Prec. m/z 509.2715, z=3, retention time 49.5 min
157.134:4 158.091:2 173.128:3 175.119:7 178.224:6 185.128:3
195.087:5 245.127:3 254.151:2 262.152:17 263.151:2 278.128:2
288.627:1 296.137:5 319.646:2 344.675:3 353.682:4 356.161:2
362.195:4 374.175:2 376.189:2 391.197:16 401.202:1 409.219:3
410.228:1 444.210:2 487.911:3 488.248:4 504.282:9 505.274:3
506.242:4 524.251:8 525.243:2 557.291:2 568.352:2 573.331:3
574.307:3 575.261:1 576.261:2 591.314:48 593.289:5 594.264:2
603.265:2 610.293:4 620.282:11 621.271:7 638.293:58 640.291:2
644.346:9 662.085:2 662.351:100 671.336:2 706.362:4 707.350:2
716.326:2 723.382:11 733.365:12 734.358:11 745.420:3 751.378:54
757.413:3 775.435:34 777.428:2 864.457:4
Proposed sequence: GHTLDNILASIESR
Posterior probability: 0.99
Not ruled out: none
PTMs: none
Formula: C64H108N20O23
Calculated monoisotopic mass: 1524.7896 Da
Bonds covered: 12 of 13
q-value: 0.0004
Order taken from the database: G1-H2
Labelled peaks:
internal-LA-CO: 157.134
y(1)-NH3: 158.091
y(1): 175.119
internal-LA: 185.128
b(2): 195.087
y(2)-NH3: 245.127
y(2): 262.152
b(3)-H2O: 278.128
b(3): 296.137
b(6) 2+: 319.646
y(3)-NH3: 374.175
b(7) 2+: 376.189
y(3): 391.197
b(4): 409.219
internal-TLDN: 444.210
y(4): 504.282
b(5)-H2O: 506.242
b(5): 524.251
y(5): 591.314
b(6)-H2O: 620.282
b(6)-NH3: 621.271
b(6): 638.293
y(6)-H2O: 644.346
y(6): 662.351
a(7): 723.382
b(7)-H2O: 733.365
b(7)-NH3: 734.358
b(7): 751.378
y(7)-H2O: 757.413
y(7): 775.435
b(8): 864.457

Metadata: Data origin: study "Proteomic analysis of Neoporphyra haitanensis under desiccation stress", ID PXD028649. The sample material stems from Pyropia haitanensis. Conditions of this sample: material: thalli; treatment: hydrated (control). Peptides were generated by digestion with trypsin. The mass spectrometer used was Orbitrap Fusion Lumos, with HCD as the fragmentation method.